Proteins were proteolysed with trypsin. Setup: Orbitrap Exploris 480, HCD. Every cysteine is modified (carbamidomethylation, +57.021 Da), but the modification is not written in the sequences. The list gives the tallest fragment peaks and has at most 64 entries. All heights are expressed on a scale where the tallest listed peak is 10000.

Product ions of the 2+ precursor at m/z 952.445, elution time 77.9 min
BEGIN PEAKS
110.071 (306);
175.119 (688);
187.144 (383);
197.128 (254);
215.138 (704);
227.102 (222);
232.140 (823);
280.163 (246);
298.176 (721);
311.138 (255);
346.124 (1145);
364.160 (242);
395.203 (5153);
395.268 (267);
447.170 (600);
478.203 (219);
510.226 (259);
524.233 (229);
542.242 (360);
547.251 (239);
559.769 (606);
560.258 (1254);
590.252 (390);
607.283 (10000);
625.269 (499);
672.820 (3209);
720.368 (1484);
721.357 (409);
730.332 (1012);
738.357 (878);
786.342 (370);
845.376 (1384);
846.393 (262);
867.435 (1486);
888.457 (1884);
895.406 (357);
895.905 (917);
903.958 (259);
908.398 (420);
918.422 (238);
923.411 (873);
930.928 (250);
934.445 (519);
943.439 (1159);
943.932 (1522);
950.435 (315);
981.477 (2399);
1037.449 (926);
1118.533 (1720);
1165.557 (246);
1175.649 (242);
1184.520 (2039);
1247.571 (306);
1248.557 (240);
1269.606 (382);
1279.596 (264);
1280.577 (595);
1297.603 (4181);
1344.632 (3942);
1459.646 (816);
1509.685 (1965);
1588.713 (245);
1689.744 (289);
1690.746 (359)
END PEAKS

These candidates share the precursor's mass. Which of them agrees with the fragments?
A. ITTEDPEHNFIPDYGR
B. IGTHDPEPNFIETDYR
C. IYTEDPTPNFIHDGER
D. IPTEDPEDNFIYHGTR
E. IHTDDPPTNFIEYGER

Candidate A.

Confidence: 99%
Annotated peaks: 607.283 [y5], 395.203 [y3], 1297.603 [b11], 1344.632 [y11], 672.820 [y11++], 981.477 [y8], 1184.520 [b10], 1509.685 [b13], 1118.533 [y9], 943.932 [precursor-NH3++], 867.435 [y7], 720.368 [y6], 845.376 [y14++], 560.258 [b5], 943.439 [precursor-H2O++], 346.124 [int(TED)], 730.332 [y12++], 1037.449 [b9], 895.905 [y15++], 738.357 [int(PEHNFI)], 923.411 [b8], 232.140 [y2], 1459.646 [y12], 298.176 [b3-H2O], 215.138 [b2], 175.119 [y1], 559.769 [y9++], 447.170 [int(TTED)], 1280.577 [b11-NH3], 625.269 [int(PEHNF)], 590.252 [y5-NH3], 187.144 [a2], 1269.606 [a11], 786.342 [b7], 542.242 [b5-H2O], 1690.746 [y14 M+1], 110.071 [imm. H], 1247.571 [y10], 1689.744 [y14], 1279.596 [b11-H2O], 510.226 [y4], 197.128 [b2-H2O], 1588.713 [y13], 364.160 [int(PEH)], 227.102 [int(PE)], 478.203 [int(PEHN)]